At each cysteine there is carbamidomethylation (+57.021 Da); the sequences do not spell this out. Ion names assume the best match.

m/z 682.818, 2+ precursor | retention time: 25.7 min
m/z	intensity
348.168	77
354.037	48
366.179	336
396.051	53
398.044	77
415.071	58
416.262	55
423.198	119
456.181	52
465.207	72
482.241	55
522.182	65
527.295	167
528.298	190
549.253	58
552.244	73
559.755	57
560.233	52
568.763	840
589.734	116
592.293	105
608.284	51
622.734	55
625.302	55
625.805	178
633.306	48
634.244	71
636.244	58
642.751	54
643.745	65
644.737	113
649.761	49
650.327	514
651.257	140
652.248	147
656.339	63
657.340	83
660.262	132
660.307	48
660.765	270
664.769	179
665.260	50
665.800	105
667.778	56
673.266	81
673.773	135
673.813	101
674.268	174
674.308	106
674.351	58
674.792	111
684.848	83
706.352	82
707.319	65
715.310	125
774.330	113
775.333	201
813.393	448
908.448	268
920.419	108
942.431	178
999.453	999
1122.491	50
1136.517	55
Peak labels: none made
Top hit: unknown

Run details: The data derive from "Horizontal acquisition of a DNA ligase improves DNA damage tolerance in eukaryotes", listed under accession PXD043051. Taxonomy: Adineta vaga. Conditions of this sample: material: whole animal soluble protein extract. Protease used: trypsin. Measured on timsTOF Pro.